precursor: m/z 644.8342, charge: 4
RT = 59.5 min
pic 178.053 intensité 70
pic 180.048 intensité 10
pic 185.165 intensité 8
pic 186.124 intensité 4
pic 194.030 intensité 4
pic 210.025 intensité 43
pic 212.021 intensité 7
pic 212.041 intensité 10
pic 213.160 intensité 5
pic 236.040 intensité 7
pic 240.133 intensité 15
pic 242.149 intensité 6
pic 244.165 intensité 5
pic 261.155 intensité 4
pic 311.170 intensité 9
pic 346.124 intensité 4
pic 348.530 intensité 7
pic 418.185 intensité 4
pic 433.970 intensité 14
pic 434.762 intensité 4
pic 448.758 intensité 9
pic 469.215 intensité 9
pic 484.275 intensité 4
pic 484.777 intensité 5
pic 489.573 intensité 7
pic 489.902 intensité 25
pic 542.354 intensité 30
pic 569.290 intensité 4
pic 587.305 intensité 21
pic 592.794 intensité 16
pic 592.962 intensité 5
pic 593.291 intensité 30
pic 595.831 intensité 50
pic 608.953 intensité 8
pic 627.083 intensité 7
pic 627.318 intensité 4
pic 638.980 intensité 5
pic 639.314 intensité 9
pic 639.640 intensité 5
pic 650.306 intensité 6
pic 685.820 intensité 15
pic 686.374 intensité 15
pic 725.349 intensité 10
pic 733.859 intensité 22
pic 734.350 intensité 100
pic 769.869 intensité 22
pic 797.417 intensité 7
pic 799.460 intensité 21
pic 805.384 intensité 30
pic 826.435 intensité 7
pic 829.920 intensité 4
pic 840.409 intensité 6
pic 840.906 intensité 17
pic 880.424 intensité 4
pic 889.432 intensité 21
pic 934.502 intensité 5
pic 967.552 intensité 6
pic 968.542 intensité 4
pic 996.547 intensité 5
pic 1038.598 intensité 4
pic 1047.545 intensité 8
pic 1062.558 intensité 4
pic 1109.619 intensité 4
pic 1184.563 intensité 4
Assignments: 261.155 is y(3) | 1184.563 is y(12) | 592.794 is y(12)++ | 650.306 is y(13)++ | 685.820 is y(14)++ | 734.350 is y(15)++ | 489.902 is y(15)+++ | 769.869 is y(16)++ | 805.384 is y(17)++ | 840.906 is y(18)++ | 889.432 is y(19)++ | 593.291 is y(19)+++ | 213.160 is b(2) | 686.374 is b(6) | 799.460 is b(7) | 448.758 is b(8)++ | 967.552 is b(9) | 484.275 is b(9)++ | 1109.619 is b(11) | 186.124 is y(2)-H2O | 725.349 is y(15)-H2O++ | 880.424 is y(19)-H2O++ | 185.165 is a(2) | 240.133 is int(PAA) | 311.170 is int(PAAA) | 346.124 is int(TDE)
Top candidate: VIKTDELPAAAPADSAREHGSQAGGK - good, 90%
PTMs: none
Molecular formula: C108H178N34O39
Monoisotopic mass: 2575.2990 Da
Bonds covered: 11 of 25
From protein: Clustered mitochondria protein homolog (Cluh, A0A0R4J140)
Species: Mus musculus
Precursor neutral mass: 2575.308 Da
Residues the ladder does not order: V1-I2, K3-E6, S15-A23, G24-K26

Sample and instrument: Species in the dataset: Homo sapiens and Mus musculus. Peptides were generated by digestion with trypsin. The instrument in this experiment was Q Exactive.